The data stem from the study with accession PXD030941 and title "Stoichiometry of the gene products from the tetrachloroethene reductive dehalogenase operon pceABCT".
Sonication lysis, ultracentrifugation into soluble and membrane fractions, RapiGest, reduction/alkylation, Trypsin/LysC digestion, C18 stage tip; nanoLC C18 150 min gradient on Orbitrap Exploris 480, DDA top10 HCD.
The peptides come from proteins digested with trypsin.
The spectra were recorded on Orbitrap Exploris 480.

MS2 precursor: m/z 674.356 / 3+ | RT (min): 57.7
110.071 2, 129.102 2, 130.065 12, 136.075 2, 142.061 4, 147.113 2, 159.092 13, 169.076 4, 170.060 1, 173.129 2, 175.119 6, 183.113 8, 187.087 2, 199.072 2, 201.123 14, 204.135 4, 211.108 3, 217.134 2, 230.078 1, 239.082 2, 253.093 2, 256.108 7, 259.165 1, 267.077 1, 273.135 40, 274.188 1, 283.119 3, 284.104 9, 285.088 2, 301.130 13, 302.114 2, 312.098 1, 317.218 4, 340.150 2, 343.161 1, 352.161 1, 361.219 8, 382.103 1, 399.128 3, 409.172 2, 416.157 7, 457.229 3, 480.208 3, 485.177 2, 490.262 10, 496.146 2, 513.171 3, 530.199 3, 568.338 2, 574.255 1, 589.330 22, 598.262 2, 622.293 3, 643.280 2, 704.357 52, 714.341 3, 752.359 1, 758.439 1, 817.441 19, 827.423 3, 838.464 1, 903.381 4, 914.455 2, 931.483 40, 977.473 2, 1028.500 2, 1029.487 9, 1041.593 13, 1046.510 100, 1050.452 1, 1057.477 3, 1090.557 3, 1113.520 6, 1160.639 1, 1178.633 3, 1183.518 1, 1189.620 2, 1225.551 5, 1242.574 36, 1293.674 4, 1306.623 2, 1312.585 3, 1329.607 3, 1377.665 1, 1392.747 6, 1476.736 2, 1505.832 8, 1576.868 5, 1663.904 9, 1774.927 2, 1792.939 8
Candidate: EVESALVDHPSVAEAAVIGK (prob. 0.90)
Monoisotopic mass: 2020.0477 Da
Backbone bonds with an ion: 11 of 19
Neutral mass: 2020.046 Da
Ion assignments: y1 = 147.11; y2 = 204.14; y3 = 317.22; y8 = 758.44; y11 = 1041.59; y13 = 1293.67; y14 = 1392.75; y15 = 1505.83; y16 = 1576.87; y17 = 1663.90; y18 = 1792.94; y1-H2O = 129.10; y12-H2O = 1160.64; y18-H2O = 1774.93; b2-H2O = 211.11; b3-H2O = 340.15; a2 = 201.12; immonium H = 110.07